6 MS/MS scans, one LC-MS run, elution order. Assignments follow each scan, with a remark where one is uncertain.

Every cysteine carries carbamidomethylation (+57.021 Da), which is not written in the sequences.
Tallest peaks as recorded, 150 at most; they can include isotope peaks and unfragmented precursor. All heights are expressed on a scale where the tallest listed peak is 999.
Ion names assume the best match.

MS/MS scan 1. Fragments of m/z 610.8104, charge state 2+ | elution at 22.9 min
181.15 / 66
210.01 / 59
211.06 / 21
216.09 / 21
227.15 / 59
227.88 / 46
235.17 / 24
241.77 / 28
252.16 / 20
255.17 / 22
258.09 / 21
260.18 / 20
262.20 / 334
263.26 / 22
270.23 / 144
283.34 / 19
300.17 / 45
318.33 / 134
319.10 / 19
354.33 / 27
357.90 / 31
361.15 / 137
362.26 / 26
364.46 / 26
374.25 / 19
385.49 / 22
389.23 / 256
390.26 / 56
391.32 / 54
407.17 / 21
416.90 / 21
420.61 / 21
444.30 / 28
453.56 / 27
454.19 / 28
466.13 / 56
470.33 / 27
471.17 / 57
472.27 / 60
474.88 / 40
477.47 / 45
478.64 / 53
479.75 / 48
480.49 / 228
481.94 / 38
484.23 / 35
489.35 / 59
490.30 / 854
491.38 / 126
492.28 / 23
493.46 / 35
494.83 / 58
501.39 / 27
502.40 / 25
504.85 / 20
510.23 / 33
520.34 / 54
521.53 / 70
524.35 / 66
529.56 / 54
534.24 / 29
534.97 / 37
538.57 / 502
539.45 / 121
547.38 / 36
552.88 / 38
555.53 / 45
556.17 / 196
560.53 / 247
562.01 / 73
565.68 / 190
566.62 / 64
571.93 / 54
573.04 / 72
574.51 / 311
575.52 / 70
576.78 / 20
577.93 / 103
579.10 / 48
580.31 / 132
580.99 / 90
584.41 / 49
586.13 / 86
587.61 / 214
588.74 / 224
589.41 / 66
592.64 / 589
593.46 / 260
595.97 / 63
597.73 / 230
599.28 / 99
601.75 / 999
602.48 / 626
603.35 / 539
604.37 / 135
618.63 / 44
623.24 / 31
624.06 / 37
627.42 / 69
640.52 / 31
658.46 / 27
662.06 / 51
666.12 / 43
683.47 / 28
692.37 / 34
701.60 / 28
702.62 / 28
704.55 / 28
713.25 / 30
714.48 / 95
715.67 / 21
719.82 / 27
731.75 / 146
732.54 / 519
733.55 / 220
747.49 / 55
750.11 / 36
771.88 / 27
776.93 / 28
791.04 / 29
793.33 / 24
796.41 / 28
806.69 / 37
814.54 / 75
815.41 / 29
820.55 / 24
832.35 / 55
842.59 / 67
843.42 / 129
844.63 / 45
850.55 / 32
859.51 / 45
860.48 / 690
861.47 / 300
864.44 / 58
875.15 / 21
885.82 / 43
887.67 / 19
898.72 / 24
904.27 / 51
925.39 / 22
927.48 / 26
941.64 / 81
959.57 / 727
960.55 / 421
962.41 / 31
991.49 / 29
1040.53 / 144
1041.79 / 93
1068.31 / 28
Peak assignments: 181.15 is y1, 262.20 is b2, 300.17 is y2-H2O, 318.33 is y2, 361.15 is b3, 362.26 is b3 M+1, 389.23 is y3, 390.26 is y3 M+1, 480.49 is y8(2+), 490.30 is y4, 491.38 is y4 M+1, 560.53 is y9(2+), 601.75 is p-H2O(2+), 603.35 is y5, 604.37 is y5 M+1, 714.48 is y6-H2O or b6-NH3, 732.54 is y6, 733.55 is y6 M+1, 832.35 is b7, 843.42 is y7-NH3, 860.48 is y7, 861.47 is y7 M+1, 941.64 is y8-H2O, 959.57 is y8, 960.55 is y8 M+1, 1040.53 is b9
Best match: TCVQEITAHR[+6.0201] (99%)
Share of listed intensity explained: 48%
Bond coverage: 9 of 9
Order not fixed by the main ion series: none

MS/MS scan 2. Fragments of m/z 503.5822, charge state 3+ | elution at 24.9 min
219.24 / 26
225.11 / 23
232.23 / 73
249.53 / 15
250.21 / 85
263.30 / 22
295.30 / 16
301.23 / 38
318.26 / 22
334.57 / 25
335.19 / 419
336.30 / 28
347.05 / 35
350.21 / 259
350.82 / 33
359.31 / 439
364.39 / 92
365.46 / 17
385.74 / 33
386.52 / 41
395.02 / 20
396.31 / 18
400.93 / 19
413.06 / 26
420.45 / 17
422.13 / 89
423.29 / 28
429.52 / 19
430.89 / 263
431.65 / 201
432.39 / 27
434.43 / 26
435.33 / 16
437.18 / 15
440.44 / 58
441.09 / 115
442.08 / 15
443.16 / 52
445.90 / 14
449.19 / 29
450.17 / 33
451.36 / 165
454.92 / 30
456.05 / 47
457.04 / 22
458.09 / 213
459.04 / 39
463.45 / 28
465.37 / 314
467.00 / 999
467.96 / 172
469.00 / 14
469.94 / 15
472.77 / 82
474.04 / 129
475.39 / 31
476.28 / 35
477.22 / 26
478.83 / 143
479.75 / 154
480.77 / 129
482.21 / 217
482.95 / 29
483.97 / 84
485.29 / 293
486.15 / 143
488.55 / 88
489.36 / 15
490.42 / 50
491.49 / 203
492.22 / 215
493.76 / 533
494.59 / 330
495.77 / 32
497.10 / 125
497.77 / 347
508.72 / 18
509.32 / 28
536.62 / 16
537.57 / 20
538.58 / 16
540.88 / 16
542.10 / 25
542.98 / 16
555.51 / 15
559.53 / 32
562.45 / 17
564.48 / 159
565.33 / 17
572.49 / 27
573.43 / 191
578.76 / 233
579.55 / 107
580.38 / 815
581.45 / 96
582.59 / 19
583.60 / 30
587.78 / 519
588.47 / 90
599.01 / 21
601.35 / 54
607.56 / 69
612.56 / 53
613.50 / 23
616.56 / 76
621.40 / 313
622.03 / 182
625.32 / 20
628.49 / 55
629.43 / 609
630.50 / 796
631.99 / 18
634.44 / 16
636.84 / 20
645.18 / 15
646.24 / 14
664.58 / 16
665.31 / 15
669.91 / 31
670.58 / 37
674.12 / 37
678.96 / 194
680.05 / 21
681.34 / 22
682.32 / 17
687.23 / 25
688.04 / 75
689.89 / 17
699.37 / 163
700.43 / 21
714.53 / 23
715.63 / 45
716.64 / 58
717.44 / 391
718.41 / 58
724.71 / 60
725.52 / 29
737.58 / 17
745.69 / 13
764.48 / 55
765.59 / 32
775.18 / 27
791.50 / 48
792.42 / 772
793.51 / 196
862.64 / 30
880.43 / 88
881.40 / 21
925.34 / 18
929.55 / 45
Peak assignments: 250.21 is y2, 318.26 is b3-NH3, 335.19 is b3, 359.31 is y6(2+), 364.39 is y3, 365.46 is y3 M+1, 430.89 is y10(3+), 441.09 is y7(2+), 465.37 is b7(2+), 482.21 is b4, 497.77 is p-H2O(3+), 564.48 is b9-H2O(2+), 573.43 is b9(2+), 580.38 is y5, 581.45 is y5 M+1, 587.78 is y9(2+), 621.40 is b10-H2O(2+), 629.43 is b5, 630.50 is b10(2+), 678.96 is b11(2+), 699.37 is y6-H2O, 717.44 is y6, 718.41 is y6 M+1, 792.42 is b6, 793.51 is b6 M+1, 880.43 is y7, 881.40 is y7 M+1, 929.55 is b7
Best match: R[+6.0201]GDFFYHSENPK[+6.0201] (99%)
Share of listed intensity explained: 49%
Bond coverage: 9 of 11
Order not fixed by the main ion series: R1-G2, S8-E9

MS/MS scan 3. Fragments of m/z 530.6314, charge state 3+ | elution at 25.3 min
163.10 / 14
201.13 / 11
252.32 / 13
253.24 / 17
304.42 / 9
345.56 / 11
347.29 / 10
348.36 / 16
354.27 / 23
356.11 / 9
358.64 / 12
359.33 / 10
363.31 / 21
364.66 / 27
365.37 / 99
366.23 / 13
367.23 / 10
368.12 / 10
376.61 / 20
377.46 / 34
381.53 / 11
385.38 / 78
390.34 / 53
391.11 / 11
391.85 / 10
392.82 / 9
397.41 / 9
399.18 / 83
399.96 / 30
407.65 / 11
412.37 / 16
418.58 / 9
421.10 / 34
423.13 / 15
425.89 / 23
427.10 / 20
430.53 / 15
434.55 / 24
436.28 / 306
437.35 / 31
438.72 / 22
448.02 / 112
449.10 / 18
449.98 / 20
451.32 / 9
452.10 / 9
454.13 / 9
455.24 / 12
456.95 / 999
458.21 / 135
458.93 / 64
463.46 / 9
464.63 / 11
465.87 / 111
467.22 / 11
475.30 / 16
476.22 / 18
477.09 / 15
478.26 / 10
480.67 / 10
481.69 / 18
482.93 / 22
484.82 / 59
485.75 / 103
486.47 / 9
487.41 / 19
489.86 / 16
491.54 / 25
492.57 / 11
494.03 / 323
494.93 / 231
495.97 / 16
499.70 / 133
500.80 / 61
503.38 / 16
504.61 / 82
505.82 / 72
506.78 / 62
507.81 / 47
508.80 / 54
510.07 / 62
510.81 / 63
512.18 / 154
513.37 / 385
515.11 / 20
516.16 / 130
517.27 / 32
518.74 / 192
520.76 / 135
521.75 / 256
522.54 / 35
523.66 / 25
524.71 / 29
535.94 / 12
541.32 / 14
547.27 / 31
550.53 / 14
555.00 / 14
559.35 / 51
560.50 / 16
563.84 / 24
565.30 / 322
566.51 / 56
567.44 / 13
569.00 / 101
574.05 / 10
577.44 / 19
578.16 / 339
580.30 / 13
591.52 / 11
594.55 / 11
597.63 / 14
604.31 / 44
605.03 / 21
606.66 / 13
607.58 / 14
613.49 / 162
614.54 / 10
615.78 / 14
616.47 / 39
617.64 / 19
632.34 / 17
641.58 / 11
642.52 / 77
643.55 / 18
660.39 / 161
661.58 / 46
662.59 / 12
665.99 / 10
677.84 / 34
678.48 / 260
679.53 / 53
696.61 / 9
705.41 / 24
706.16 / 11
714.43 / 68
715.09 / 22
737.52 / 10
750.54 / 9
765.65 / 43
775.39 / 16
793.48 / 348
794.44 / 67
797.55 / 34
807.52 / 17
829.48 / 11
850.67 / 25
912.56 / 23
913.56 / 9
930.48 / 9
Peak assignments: 365.37 is y3, 366.23 is y3 M+1, 399.18 is b7(2+), 436.28 is y4, 437.35 is y4 M+1, 448.02 is b8-H2O(2+), 456.95 is b8(2+), 458.21 is b4, 465.87 is y8(2+), 513.37 is b9(2+), 516.16 is y9(2+), 547.27 is y5-H2O, 559.35 is b5, 560.50 is b5 M+1, 565.30 is y5, 569.00 is b10-H2O(2+), 578.16 is b10(2+), 613.49 is b11(2+), 616.47 is y11(2+), 660.39 is b6, 661.58 is b6 M+1, 678.48 is y6, 679.53 is y6 M+1, 714.43 is y13(2+), 793.48 is y7, 794.44 is y7 M+1, 797.55 is b7, 912.56 is b8, 913.56 is b8 M+1
Best match: R[+6.0201]PVVTTHDLEAPSR[+6.0201] (99%)
Share of listed intensity explained: 53%
Bond coverage: 10 of 13
Order not fixed by the main ion series: P2-V3, P12-R14

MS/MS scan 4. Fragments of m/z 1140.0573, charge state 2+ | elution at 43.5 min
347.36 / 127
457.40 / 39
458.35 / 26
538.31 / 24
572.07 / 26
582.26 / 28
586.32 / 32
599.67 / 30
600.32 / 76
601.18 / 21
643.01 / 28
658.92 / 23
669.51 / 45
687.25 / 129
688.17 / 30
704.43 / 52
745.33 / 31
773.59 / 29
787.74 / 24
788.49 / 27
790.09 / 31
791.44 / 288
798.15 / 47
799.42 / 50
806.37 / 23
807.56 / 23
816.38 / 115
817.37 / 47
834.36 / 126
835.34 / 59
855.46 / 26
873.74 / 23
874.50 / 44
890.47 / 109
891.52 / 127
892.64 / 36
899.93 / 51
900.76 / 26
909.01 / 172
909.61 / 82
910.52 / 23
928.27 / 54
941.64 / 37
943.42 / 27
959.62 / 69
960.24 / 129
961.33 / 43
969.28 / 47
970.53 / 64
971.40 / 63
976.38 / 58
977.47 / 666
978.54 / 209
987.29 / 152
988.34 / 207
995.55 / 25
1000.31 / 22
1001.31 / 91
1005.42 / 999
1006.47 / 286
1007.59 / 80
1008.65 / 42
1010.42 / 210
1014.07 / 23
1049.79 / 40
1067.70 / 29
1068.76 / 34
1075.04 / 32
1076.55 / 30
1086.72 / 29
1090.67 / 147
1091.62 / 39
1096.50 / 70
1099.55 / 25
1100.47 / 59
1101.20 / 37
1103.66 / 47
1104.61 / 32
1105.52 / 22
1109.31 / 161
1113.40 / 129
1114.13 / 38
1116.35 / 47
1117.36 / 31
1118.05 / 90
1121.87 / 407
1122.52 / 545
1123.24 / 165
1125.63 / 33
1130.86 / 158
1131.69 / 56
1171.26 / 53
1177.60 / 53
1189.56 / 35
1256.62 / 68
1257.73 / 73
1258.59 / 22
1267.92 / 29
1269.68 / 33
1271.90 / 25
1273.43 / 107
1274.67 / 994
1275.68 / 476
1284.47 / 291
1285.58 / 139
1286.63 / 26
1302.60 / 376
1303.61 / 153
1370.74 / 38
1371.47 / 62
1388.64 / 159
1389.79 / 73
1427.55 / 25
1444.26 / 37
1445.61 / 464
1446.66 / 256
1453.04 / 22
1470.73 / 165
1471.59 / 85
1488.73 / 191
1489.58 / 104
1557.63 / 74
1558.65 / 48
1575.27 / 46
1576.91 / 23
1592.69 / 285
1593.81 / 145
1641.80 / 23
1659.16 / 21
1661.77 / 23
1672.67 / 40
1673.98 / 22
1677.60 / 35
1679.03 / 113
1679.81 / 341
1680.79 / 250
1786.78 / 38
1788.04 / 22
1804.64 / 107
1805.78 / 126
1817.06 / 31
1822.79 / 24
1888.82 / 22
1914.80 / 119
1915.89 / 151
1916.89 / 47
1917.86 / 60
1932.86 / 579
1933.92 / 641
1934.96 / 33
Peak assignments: 347.36 is y3, 582.26 is b5-H2O, 586.32 is y5-NH3, 600.32 is b5, 601.18 is b5 M+1, 687.25 is b6, 688.17 is b6 M+1, 704.43 is y6, 791.44 is y7, 806.37 is a7, 816.38 is b7-H2O, 817.37 is b7-H2O M+1, 834.36 is b7, 835.34 is b7 M+1, 890.47 is y8, 891.52 is b8, 892.64 is b8 M+1, 909.01 is y17(2+), 977.47 is y9, 978.54 is y9 M+1, 987.29 is b9-H2O, 988.34 is b9-NH3, 1005.42 is b9, 1006.47 is b9 M+1, 1090.67 is y10, 1091.62 is y10 M+1, 1130.86 is p-H2O(2+), 1177.60 is y11, 1189.56 is b11, 1256.62 is y12-H2O, 1257.73 is y12-NH3, 1258.59 is y12-NH3 M+1, 1274.67 is y12, 1275.68 is y12 M+1, 1284.47 is b12-H2O, 1285.58 is b12-H2O M+1, 1302.60 is b12, 1303.61 is b12 M+1, 1370.74 is y13-H2O, 1388.64 is y13, 1389.79 is y13 M+1, 1445.61 is y14, 1446.66 is y14 M+1, 1470.73 is b14-H2O, 1488.73 is b14, 1489.58 is b14 M+1, 1557.63 is b15-H2O, 1592.69 is y15, 1593.81 is y15 M+1, 1661.77 is y16-H2O, 1679.81 is y16, 1680.79 is y16 M+1, 1786.78 is b17-H2O, 1914.80 is b18-H2O, 1915.89 is b18-H2O M+1, 1917.86 is y18, 1932.86 is b18, 1933.92 is b18 M+1
Best match: METTHSFGNPSISVSTQQPPK[+6.0201] (99%)
Share of listed intensity explained: 68%
Bond coverage: 14 of 20
Order not fixed by the main ion series: M1-T3, T16-Q18, P19-K21

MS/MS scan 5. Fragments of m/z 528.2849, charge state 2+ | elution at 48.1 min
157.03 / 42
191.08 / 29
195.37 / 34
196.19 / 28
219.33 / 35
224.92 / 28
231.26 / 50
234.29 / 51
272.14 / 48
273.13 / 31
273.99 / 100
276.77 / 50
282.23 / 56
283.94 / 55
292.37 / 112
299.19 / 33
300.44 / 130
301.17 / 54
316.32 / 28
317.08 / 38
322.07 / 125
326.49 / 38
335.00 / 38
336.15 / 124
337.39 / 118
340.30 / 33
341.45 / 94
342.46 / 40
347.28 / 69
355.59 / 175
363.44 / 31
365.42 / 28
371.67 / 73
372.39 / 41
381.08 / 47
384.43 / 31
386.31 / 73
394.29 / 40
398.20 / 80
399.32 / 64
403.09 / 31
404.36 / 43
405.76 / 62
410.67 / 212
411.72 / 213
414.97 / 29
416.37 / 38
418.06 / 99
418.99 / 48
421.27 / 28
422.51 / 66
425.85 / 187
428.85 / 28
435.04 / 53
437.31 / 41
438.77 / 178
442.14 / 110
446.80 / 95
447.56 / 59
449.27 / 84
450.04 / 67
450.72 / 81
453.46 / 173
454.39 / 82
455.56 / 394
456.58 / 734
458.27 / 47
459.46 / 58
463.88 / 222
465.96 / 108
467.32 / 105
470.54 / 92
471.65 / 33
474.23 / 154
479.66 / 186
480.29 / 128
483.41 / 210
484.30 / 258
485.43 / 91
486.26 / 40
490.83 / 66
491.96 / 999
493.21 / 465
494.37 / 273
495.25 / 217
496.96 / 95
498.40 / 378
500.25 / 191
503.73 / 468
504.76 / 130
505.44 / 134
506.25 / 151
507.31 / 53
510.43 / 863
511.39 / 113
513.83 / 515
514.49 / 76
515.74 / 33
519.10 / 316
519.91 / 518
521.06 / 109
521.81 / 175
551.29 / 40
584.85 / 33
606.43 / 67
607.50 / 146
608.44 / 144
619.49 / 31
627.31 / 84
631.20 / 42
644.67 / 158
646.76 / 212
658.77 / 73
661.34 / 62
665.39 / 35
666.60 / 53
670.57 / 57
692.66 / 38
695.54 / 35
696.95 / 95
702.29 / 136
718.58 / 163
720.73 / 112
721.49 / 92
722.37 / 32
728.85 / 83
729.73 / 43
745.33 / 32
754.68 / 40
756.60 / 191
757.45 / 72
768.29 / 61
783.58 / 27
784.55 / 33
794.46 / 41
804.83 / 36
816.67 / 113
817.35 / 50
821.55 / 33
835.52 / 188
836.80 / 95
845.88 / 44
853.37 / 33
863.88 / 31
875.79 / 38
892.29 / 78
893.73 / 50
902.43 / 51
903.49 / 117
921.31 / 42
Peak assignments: 300.44 is y2, 336.15 is b3, 437.31 is y3, 449.27 is b4, 519.10 is p-H2O(2+), 607.50 is y5, 619.49 is b6, 756.60 is b7, 757.45 is b7 M+1, 835.52 is y7, 903.49 is b8
Best match: YGDLLGHFK[+6.0201] (80%)

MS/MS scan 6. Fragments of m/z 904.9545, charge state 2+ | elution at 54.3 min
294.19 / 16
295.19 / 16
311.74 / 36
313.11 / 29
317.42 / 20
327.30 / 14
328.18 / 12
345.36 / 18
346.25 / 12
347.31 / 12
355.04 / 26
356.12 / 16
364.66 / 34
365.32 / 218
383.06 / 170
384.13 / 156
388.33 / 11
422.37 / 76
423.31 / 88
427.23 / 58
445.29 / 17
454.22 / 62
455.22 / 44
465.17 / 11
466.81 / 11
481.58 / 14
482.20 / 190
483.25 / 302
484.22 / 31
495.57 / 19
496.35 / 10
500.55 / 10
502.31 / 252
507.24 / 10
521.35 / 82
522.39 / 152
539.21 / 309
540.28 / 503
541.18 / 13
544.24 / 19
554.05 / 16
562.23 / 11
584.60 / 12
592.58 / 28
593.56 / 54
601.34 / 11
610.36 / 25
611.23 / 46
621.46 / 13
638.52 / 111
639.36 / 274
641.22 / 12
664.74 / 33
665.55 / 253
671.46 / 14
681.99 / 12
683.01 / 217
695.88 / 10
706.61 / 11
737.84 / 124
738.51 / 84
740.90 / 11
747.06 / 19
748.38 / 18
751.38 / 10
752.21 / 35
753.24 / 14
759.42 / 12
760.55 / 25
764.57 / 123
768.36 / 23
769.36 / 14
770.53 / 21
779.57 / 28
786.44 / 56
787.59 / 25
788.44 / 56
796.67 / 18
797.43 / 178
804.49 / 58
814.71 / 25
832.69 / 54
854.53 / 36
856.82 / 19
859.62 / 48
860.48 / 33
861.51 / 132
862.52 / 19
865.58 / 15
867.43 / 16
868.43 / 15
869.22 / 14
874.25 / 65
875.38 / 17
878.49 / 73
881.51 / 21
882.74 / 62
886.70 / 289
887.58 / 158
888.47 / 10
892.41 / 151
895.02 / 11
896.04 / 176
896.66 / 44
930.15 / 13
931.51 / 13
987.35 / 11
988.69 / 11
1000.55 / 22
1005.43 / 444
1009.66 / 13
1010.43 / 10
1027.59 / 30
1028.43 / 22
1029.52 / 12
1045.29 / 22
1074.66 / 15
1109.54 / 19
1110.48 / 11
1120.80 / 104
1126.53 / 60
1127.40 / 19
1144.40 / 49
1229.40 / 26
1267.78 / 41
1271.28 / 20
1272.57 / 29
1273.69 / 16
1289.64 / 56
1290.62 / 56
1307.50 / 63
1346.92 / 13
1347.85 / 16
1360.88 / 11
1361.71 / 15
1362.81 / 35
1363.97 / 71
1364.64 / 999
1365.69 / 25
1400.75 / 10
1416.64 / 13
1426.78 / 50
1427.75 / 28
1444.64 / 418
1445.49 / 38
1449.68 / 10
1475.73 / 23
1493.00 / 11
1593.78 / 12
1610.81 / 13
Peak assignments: 365.32 is y3, 427.23 is b4-H2O, 502.31 is y4, 665.55 is y5, 683.01 is y11(2+), 737.84 is y12-H2O(2+), 764.57 is y6, 786.44 is b7-H2O, 787.59 is b7-H2O M+1, 797.43 is y13(2+), 804.49 is b7, 854.53 is y14(2+), 892.41 is y7, 896.04 is p-H2O(2+), 1005.43 is y8, 1027.59 is b9-H2O, 1120.80 is y9, 1126.53 is b10-H2O, 1127.40 is b10-H2O M+1, 1144.40 is b10, 1267.78 is y10, 1289.64 is b11-H2O, 1307.50 is b11, 1364.64 is y11, 1365.69 is y11 M+1, 1426.78 is b12-H2O, 1444.64 is b12, 1445.49 is b12 M+1, 1475.73 is y12-NH3
Best match: TNTQPFDLQVYHPSR[+6.0201] (99%)
Share of listed intensity explained: 45%
Bond coverage: 11 of 14
Order not fixed by the main ion series: T3-Q4, P13-R15

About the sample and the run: In terms of species, the sample is from Mus musculus. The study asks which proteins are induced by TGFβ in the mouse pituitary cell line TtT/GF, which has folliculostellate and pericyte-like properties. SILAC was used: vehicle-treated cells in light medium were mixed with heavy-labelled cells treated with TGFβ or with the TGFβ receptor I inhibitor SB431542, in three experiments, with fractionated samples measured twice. Peptides were generated by digestion with trypsin. These spectra were measured on LTQ Orbitrap. Low-resolution MS/MS; allow 0.5 m/z on fragment masses.